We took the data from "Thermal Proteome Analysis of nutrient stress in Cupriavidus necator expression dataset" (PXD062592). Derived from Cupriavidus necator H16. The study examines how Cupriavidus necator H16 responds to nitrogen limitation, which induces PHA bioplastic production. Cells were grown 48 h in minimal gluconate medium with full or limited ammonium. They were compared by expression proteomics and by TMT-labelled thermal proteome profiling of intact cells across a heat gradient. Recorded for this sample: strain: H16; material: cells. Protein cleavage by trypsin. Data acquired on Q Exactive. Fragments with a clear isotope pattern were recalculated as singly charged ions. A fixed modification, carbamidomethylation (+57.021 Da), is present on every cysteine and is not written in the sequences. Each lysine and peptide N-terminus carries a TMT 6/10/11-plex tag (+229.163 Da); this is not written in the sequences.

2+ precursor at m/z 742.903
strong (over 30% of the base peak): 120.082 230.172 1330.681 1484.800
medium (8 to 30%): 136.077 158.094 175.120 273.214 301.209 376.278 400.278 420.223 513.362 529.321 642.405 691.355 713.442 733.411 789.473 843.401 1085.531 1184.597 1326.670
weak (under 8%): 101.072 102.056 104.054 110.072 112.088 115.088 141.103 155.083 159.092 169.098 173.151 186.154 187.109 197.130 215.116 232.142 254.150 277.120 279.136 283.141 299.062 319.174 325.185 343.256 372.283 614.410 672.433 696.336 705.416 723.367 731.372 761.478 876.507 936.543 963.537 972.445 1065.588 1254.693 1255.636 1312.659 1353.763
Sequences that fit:
#1 AVLEFFETSGR	0.99
Modifications: only the fixed ones
Calculated monoisotopic mass: 1483.7874 Da
Explained intensity: 62%
Bond coverage: 10 of 10
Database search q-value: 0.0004
From protein: Predicted nucleoside-diphosphate-sugar epimerase (H16_B1406, Q0K1C9)
Location: 67-77
Species: Cupriavidus necator
Precursor neutral mass: 1483.791 Da
Residues the ladder does not order: none
Explained peaks: y1 = 175.120, y2 = 232.142, y3 = 319.174, y4 = 420.223, y6 = 696.336, y7 = 843.401, y8 = 972.445, y9 = 1085.531, y10 = 1184.597, b1 = 301.209, b2 = 400.278, b3 = 513.362, b4 = 642.405, b5 = 789.473, b6 = 936.543, b7 = 1065.588, y1-NH3 = 158.094, y2-NH3 = 215.116, a1 = 273.214, a2 = 372.283, a4 = 614.410, a5 = 761.478, parent = 1484.800, immonium E = 102.056, immonium R-NH3 = 112.088, immonium F = 120.082, intact tag = 230.172